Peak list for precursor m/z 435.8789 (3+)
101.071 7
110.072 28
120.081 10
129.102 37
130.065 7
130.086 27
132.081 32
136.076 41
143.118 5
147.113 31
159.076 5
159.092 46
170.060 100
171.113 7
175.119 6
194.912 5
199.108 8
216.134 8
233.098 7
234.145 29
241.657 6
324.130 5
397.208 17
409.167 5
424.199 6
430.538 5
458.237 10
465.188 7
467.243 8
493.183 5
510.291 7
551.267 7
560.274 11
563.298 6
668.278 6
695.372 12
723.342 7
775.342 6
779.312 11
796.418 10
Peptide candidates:
* WGEHTGQLYSK	0.99
Mods: none
Elemental formula: C59H84N16O18
Mass error: -0.1 ppm
Explained intensity: 62%
Source protein: Apolipoprotein B-100 (APOB, P04114)
Position in protein: 1920-1930
Order not fixed by the main ion series: G2-E3
Peak labels:
147.113 → y1
234.145 → y2
397.208 → y3
199.108 → y3(2+)
510.291 → y4
695.372 → y6
796.418 → y7
467.243 → y8(2+)
560.274 → y10(2+)
668.278 → b6
129.102 → y1-18
130.086 → y1-17
216.134 → y2-18
458.237 → y8-18(2+)
551.267 → y10-18(2+)
779.312 → b7-17
159.076 → internal-TG
324.130 → internal-GEH
101.071 → imm Q
110.072 → imm H
136.076 → imm Y
159.092 → imm W

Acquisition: The analysed material came from Homo sapiens. Sample conditions: extract: depleted plasma, basic reversed-phase peptide fraction; fraction: 7. Fragmented by HCD.